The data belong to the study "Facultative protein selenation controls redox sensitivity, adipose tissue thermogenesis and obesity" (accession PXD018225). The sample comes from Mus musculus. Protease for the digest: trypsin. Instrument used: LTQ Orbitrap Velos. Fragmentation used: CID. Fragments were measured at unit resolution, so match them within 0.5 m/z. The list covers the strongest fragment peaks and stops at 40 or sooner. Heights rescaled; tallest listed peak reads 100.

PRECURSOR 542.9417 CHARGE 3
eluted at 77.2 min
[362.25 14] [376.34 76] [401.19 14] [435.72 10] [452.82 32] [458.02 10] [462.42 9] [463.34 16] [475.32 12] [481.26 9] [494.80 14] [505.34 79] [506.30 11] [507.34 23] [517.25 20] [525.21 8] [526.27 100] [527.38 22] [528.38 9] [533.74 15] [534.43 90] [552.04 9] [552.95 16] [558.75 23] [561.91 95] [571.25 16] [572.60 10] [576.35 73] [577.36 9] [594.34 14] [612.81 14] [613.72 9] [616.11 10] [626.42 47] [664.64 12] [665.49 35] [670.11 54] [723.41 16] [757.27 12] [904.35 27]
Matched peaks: y4++ (362.25), y1 (376.34), b3 (401.19), y5++ (435.72), b8++ (452.82), y2 (505.34), y2 iso1 (506.30), b9-H2O++ (517.25), b9++ (526.27), b10-H2O++ (552.95), b10++ (561.91), b5-H2O (571.25), y3 (576.35), y3 iso1 (577.36), b11++ (626.42), y10++ (664.64), y4 (723.41), b7 (757.27), b8 (904.35)
Peptide: C(nem)ATSTPAFFAEK(tmt) - near certain, 99%
Chemical formula: C71[13C]4H112N15[15N]O22S
Calculated monoisotopic mass: 1625.7962 Da
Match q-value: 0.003
Species: Mus musculus
Order taken from the database: C1-A2, S4-A7